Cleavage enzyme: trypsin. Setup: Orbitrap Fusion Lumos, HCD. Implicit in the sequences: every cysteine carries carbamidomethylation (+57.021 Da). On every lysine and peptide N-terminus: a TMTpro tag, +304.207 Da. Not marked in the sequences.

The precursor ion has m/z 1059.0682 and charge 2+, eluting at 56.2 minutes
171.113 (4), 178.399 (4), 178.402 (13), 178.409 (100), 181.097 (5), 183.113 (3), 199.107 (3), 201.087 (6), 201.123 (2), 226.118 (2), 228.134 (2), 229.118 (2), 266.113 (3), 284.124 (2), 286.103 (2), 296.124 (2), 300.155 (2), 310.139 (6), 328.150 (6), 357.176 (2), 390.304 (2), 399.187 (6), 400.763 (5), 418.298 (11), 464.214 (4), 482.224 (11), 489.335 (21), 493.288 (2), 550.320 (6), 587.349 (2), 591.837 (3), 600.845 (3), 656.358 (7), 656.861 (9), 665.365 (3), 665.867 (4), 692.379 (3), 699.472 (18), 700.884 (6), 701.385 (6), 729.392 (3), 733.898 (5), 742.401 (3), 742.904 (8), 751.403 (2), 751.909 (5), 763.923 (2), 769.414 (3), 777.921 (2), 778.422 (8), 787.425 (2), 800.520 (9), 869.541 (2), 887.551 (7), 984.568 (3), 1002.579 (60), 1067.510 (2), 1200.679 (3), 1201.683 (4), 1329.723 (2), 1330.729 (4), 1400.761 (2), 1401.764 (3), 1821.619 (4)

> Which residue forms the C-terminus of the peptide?
A (alanine).

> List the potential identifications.
LAPITSDPTEATAVGAVEA, 0.99

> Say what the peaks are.
418.298 -> b1, 489.335 -> b2, 699.472 -> b4, 800.520 -> b5, 887.551 -> b6, 1002.579 -> b7, 1200.679 -> b9, 1329.723 -> b10, 1400.761 -> b11, 201.087 -> y2-H2O, 300.155 -> y3-H2O, 869.541 -> b6-H2O, 984.568 -> b7-H2O, 390.304 -> a1, 228.134 -> int AVG, 310.139 -> int PTE-H2O, 328.150 -> int PTE, 357.176 -> int GAVE, 399.187 -> int PTEA, 1201.683 -> b9 iso1, 1401.764 -> b11 iso1